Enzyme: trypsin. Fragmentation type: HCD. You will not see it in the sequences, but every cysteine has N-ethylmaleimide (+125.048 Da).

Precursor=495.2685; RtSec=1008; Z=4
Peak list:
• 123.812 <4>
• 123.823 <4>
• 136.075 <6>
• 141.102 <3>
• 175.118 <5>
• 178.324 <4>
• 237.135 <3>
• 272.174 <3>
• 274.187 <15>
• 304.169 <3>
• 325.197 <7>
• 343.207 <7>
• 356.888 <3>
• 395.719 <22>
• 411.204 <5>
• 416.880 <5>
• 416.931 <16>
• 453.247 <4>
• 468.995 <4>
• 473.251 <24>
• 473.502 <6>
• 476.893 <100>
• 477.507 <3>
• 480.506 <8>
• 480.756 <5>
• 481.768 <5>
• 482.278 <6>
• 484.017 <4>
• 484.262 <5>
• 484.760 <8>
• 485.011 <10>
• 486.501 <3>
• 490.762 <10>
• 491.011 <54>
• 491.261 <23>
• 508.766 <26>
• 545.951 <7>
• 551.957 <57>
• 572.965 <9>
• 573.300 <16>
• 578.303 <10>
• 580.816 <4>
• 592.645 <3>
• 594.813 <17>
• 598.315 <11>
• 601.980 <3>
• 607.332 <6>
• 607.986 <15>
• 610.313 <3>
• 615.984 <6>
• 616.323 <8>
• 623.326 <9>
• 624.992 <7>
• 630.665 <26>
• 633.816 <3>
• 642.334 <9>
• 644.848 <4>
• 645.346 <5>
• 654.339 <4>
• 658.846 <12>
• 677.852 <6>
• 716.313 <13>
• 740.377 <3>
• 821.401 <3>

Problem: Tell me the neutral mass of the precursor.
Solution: The neutral mass is 1977.045 Da, from (m/z − 1.00728) × 4.

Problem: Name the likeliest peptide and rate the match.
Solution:
1. APRPGQAQRPEGAYRAPR (99%)

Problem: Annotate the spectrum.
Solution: 136.075 -> imm(Y), 141.102 -> a(2), 175.118 -> y(1), 272.174 -> y(2), 304.169 -> b(6)++, 325.197 -> b(3), 343.207 -> y(3), 395.719 -> y(7)++, 453.247 -> y(16)++++, 473.251 -> b(9)-NH3++, 477.507 -> y(17)++++, 481.768 -> b(9)++, 482.278 -> y(4)-NH3, 484.262 -> int(QAQR), 490.762 -> parent-H2O++++, 491.011 -> parent-NH3++++, 491.261 -> parent-NH3++++ 13C, 508.766 -> y(9)++, 545.951 -> b(15)+++, 551.957 -> y(15)+++, 578.303 -> y(10)-NH3++, 594.813 -> b(11)++, 601.980 -> b(17)+++, 607.332 -> b(6), 623.326 -> b(12)++, 642.334 -> y(11)-NH3++, 645.346 -> y(5)-NH3, 658.846 -> b(13)++, 677.852 -> y(12)-NH3++, 740.377 -> b(14)++